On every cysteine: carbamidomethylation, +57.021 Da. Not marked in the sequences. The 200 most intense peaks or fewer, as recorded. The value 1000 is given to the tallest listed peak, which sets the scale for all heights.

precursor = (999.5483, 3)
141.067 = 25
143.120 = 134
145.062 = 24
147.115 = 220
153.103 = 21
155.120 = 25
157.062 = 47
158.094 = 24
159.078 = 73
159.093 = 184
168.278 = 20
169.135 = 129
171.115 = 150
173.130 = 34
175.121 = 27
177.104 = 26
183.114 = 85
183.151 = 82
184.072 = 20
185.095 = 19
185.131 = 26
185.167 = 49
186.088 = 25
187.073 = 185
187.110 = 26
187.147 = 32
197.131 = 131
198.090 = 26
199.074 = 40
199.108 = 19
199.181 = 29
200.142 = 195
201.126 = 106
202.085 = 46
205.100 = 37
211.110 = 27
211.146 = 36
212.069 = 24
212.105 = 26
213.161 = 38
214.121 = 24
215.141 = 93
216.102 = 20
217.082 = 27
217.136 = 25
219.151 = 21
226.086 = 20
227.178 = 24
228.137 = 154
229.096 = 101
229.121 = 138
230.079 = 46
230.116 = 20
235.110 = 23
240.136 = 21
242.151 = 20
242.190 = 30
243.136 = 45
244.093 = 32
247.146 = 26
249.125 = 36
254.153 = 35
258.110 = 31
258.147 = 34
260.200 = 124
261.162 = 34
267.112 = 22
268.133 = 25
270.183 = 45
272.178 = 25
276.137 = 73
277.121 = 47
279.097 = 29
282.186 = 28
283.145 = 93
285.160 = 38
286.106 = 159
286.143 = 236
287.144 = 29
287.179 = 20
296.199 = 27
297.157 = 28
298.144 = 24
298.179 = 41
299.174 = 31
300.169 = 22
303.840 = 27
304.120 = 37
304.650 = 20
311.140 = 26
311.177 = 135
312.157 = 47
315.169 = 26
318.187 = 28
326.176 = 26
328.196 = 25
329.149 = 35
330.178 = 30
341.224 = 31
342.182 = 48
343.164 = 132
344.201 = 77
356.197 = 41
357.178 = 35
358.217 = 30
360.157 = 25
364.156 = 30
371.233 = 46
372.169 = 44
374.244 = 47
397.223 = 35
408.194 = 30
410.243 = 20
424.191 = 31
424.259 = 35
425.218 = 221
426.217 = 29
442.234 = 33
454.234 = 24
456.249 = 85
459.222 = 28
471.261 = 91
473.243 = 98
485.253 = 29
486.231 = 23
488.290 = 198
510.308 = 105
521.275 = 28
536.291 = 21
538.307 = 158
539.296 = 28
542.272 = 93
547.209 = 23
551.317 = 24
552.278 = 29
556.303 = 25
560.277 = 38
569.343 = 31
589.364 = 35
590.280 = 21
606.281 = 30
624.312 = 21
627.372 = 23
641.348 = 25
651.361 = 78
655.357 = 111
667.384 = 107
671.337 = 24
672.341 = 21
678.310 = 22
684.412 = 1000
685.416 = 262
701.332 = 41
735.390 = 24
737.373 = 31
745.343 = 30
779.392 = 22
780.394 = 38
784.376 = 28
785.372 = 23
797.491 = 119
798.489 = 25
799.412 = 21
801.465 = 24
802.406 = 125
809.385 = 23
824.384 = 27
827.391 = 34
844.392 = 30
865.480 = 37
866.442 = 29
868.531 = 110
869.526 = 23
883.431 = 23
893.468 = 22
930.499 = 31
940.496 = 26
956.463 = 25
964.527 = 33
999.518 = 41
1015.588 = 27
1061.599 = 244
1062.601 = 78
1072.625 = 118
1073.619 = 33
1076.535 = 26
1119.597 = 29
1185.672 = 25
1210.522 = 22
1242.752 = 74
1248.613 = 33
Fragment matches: no ion series assigned
Sequence: unknown

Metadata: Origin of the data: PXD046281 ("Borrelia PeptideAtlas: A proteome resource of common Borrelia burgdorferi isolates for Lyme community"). The analysed material came from Borreliella burgdorferi.